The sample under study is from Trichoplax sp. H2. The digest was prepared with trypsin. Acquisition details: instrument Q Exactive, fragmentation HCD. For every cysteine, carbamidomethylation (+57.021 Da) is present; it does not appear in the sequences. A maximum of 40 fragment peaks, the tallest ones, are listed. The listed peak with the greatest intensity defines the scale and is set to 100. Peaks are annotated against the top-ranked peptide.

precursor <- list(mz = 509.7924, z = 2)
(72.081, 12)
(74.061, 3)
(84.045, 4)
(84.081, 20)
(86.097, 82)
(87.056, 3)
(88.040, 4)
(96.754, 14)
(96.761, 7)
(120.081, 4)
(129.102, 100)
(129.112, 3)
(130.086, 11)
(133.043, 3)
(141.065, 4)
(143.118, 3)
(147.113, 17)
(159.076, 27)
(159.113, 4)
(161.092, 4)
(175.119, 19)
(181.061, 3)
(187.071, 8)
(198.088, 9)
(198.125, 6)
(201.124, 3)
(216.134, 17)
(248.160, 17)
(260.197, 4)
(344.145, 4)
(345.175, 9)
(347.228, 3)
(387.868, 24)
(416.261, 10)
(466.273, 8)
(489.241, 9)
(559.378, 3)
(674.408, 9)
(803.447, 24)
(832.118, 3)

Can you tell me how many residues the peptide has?
Residue count: 9.

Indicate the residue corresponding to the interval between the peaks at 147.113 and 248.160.
The distance between the peaks is 101.047, which fits the residue mass of threonine (T), 101.048.

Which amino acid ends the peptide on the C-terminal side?
K, lysine.

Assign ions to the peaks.
mz,ion
72.081,imm. V
74.061,imm. T
84.045,imm. E-H2O
84.081,imm. K-NH3
86.097,imm. L/I
88.040,imm. D
129.102,y1-H2O
130.086,y1-NH3
147.113,y1
198.125,b2-H2O
201.124,internal VT
216.134,b2
248.160,y2
344.145,internal EDV
345.175,b3
347.228,y3
466.273,y8(2+)
559.378,y5
674.408,y6
803.447,y7

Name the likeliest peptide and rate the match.
1) SKEDVLVTK: 99%